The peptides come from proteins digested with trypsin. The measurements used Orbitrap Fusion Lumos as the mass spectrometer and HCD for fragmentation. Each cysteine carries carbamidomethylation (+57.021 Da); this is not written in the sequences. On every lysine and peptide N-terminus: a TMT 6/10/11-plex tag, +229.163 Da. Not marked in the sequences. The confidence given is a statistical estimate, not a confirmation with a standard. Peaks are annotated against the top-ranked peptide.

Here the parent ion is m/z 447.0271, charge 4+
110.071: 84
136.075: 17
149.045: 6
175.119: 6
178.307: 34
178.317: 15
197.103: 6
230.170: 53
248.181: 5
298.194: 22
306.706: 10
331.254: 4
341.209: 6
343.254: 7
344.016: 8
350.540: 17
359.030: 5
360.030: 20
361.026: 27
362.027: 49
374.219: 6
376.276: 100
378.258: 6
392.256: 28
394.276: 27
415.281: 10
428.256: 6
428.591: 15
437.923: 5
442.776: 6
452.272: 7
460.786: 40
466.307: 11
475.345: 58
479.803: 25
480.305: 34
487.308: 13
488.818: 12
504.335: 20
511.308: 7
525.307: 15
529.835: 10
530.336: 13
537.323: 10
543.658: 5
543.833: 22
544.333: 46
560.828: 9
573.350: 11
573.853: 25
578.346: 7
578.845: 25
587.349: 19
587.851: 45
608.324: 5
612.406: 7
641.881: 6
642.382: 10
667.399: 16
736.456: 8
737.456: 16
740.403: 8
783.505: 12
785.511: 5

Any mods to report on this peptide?
Nope.

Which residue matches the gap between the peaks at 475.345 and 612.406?
The distance between the peaks is 137.061, which fits the residue mass of histidine (H), 137.059.

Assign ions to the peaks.
376.28 is y1, 475.35 is y2, 612.41 is y3, 306.71 is y3^2+, 343.25 is b1, 415.28 is b3^2+, 479.80 is b4^2+, 543.83 is b5^2+, 587.35 is b6^2+, 298.19 is y3-17^2+, 578.35 is b6-18^2+, 110.07 is imm. H, 230.17 is cleaved tag

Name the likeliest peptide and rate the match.
IKEEQSHVK 99%

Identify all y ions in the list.
y1, y2 and y3.

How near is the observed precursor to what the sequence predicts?
Calculated m/z 447.0264 implies an error of +1.6 ppm.